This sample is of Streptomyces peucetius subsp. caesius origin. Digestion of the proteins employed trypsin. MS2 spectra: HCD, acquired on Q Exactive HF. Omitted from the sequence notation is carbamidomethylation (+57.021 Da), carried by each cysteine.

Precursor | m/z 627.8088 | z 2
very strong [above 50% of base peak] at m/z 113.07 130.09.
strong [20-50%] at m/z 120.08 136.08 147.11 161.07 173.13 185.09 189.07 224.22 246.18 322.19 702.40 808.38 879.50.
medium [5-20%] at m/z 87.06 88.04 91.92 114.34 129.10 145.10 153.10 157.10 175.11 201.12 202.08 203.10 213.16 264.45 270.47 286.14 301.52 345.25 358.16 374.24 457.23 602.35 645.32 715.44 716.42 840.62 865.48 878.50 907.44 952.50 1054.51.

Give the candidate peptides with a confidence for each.
GMNSYDELVVK
P(correct): 99%

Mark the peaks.
87.06 is imm. N, 88.04 is imm. D, 129.10 is y1-H2O, 130.09 is y1-NH3, 136.08 is imm. Y, 147.11 is y1, 161.07 is a2, 189.07 is b2, 246.18 is y2, 345.25 is y3, 358.16 is int DEL, 457.23 is int DELV, 702.40 is y6, 865.48 is y7, 952.50 is y8
Further peaks fit a co-eluting peptide: TTTAYLVEGGLK [z=2] - 203.10 is b2, 374.24 is y4, 602.35 is y6, 715.44 is y7, 878.50 is y8